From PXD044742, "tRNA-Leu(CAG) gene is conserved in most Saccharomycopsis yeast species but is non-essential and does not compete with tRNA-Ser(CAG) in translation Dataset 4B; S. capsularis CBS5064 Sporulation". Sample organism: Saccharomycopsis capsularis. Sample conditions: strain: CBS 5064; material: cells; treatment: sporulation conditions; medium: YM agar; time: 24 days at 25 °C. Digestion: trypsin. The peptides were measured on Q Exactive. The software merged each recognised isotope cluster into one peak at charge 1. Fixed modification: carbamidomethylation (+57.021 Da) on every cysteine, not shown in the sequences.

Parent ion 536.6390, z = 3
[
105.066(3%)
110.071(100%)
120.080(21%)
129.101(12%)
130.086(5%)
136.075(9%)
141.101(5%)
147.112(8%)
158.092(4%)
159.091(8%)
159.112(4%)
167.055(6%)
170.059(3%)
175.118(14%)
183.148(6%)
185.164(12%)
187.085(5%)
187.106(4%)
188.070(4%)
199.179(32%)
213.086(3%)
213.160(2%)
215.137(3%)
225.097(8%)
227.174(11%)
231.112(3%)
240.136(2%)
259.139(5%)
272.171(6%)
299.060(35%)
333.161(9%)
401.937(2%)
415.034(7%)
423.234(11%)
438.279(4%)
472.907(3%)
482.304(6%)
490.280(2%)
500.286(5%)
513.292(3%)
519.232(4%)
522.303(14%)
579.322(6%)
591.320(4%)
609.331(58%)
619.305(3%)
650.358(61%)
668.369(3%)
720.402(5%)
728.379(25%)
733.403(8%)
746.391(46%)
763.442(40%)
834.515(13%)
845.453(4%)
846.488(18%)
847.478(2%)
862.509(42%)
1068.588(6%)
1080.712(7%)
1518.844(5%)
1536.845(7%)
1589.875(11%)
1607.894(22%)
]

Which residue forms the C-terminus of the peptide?
Arginine, R.

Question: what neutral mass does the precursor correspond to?
1606.895 Da, from (m/z − 1.00728) × 3.

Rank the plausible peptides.
1. APIRPDIVHSVFTR, 0.99

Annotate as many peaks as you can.
imm H	110.07
imm F	120.08
a2	141.10
y1-NH3	158.09
internal SV-CO	159.11
y1	175.12
internal IV-CO	185.16
internal SV	187.11
internal PD	213.09
internal IV	213.16
internal HS	225.10
y2-NH3	259.14
y3	423.23
b4	438.28
b9++	500.29
y4	522.30
internal PIRPD	579.32
y5-H2O	591.32
y5	609.33
b6	650.36
y12++	720.40
y6-H2O	728.38
y6	746.39
b7	763.44
a8	834.52
y7	845.45
b8	862.51
b10-H2O	1068.59
y13-H2O	1518.84
y13	1536.85
parent	1607.89

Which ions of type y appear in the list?
y1, y3, y4, y5, y6, y7, y12 and y13.

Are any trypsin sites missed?
Zero missed sites.

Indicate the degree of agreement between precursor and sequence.
Calculated m/z 536.6387 implies an error of +0.5 ppm.